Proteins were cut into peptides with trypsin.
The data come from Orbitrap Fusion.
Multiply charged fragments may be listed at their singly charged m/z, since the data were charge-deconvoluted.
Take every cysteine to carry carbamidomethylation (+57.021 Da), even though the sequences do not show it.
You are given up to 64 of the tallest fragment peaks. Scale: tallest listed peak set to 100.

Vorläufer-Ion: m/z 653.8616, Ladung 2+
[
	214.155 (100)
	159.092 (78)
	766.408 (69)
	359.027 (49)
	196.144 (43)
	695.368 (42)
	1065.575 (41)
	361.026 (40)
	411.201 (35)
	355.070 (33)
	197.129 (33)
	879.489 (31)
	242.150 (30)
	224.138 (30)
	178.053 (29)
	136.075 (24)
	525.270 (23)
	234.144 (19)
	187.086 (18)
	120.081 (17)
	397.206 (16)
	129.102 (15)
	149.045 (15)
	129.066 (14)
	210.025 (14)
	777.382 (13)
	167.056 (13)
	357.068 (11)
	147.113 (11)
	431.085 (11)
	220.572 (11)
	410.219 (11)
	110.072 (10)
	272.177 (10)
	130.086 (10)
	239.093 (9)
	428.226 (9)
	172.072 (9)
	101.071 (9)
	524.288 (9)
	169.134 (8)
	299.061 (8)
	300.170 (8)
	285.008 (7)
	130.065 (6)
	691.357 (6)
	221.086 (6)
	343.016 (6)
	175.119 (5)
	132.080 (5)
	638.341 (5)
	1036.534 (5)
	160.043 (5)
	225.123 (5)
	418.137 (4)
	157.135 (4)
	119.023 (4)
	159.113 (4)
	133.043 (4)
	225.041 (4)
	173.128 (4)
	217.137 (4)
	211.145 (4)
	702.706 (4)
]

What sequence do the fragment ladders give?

From precursor m/z 653.8616 and charge 2+, the neutral mass comes to 1305.709 Da.

The y ions, taken from the C-terminus, build up from water plus a proton (19.018):
y1 147.113: +128.095 = K
y2 234.144: +87.031 = S
y3 397.206: +163.062 = Y
y ion 525.270: +128.064 = perhaps Q, or A + G (order unknown)
y ion 638.341: +113.071 = L/I
y ion 695.368: +57.027 = G
y ion 766.408: +71.040 = A
y ion 879.489: +113.081 = L/I
y ion 1065.575: +186.086 = W
Step from the final y ion to the whole peptide (MH+): 241.14 = perhaps L/I + Q (order unknown)

b ions, from the N-terminus, starting at a proton (1.007):
b2 242.150: +241.143 = perhaps L/I + Q (order unknown)
b3 428.226: +186.076 = W

That gives <gap 241.143>WLAGL<gap 128.064>YSK; these steps do not settle the rest. I and L are not distinguished.

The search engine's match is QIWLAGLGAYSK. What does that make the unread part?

QI accounts for the 241.143 gap (calc. 241.143).
GA accounts for the 128.064 gap (calc. 128.059).
Peptide mass: 1305.708 Da (calculated).

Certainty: near certain
Peaks accounted for: 101.071 (a1), 129.066 (AG internal), 129.102 (y1-H2O), 130.086 (y1-NH3), 136.075 (imm(Y)), 147.113 (y1), 159.092 (imm(W)), 214.155 (a2), 224.138 (b2-H2O), 225.123 (b2-NH3), 234.144 (y2), 242.150 (b2), 272.177 (IW-CO internal), 300.170 (IW internal), 397.206 (y3), 410.219 (b3-H2O), 411.201 (b3-NH3), 428.226 (b3), 524.288 (b4-NH3), 525.270 (y5), 638.341 (y6), 695.368 (y7), 766.408 (y8), 879.489 (y9), 1065.575 (y10)